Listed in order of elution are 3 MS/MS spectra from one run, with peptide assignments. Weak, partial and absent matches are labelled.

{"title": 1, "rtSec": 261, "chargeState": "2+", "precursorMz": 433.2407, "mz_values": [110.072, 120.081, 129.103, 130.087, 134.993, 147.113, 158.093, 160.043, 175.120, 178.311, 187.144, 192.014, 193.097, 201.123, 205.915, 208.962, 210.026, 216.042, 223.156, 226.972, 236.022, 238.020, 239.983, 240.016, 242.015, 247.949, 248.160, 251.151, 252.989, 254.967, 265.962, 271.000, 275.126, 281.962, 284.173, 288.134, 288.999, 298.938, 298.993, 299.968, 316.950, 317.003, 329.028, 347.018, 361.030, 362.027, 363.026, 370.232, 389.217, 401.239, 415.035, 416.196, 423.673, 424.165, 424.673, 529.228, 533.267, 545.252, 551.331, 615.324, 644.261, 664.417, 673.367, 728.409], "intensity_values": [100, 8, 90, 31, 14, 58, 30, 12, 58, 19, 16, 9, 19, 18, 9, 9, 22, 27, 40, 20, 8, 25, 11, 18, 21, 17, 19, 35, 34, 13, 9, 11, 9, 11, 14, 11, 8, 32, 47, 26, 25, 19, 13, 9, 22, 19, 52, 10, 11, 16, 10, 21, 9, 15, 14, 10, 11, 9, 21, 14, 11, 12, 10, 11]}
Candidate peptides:
1) HLIAM[Oxidation]HK (prob. 55%)
Assignments:
imm. H: 110.072
y1-H2O: 129.103
y1-NH3: 130.087
y1: 147.113
a2: 223.156
b2: 251.151
y2: 284.173
precursor-CH4SO^2+: 401.239
y5-CH4SO: 551.331
y5: 615.324
y6-CH4SO: 664.417
y6: 728.409

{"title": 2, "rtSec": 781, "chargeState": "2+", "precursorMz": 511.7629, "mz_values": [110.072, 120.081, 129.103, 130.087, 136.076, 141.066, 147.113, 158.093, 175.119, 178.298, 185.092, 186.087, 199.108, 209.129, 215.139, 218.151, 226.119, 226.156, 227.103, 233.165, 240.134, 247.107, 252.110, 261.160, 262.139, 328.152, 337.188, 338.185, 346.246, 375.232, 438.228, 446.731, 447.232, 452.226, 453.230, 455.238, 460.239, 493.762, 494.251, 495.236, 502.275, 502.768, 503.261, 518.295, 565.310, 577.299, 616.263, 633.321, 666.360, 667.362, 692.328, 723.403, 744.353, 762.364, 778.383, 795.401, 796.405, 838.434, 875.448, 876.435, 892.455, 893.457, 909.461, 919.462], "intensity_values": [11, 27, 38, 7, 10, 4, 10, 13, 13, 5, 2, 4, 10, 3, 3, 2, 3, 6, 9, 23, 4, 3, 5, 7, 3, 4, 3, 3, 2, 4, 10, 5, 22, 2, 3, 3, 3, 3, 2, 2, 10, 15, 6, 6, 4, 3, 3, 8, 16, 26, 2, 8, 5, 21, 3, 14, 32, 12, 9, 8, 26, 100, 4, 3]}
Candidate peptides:
1) FLEDGDKAK (prob. 95%)
Formula: C45H71N11O16 | Precursor mass error: +3.1 ppm | Backbone bonds with an ion: 7 of 8 | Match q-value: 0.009
Assignments:
imm. F: 120.081
y1-H2O: 129.103
y1-NH3: 130.087
y1: 147.113
y2: 218.151
a2: 233.165
b2: 261.160
y3: 346.246
y8^2+: 438.228
y5: 518.295
y6: 633.321
y7-H2O: 744.353
y7: 762.364
y8: 875.448
Probable co-eluting peptide: KPETINYR [z=2] - y1 175.119, b2 226.156, y2 338.185, y3 452.226, y4 565.310, y5 666.360, y6 795.401, y7 892.455

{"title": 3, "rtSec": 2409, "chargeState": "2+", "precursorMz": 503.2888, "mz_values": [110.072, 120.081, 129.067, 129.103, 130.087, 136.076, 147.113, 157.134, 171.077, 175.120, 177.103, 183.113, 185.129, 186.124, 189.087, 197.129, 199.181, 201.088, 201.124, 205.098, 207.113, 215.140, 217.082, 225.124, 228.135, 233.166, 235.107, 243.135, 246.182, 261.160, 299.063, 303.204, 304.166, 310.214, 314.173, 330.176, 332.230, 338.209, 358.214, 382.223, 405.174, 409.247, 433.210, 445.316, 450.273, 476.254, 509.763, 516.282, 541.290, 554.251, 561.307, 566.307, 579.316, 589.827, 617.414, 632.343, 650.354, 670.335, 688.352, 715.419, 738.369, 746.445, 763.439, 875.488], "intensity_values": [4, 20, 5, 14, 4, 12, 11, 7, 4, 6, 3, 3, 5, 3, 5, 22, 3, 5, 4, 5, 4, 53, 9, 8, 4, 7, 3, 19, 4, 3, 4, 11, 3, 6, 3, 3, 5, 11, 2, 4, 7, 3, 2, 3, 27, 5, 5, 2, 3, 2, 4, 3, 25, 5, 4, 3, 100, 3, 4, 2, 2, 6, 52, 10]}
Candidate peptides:
1) ELIAEFGVK (prob. 90%)
Formula: C47H76N10O14 | Precursor mass error: +8.7 ppm | Backbone bonds with an ion: 7 of 8 | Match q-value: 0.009
Assignments:
imm. F: 120.081
y1-H2O: 129.103
y1-NH3: 130.087
y1: 147.113
IA-CO internal: 157.134
FG-CO internal: 177.103
IA internal: 185.129
AE internal: 201.088
FG internal: 205.098
a2: 215.140
b2-H2O: 225.124
b2: 243.135
y2: 246.182
y3: 303.204
FGV internal: 304.166
IAE internal: 314.173
b3-H2O: 338.209
y7^2+: 382.223
b4-H2O: 409.247
EFGV internal: 433.210
y4: 450.273
y5-H2O: 561.307
y5: 579.316
y6-H2O: 632.343
y6: 650.354
y7: 763.439

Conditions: Protein digestion was performed with trypsin. Measured on Orbitrap Fusion Lumos (HCD).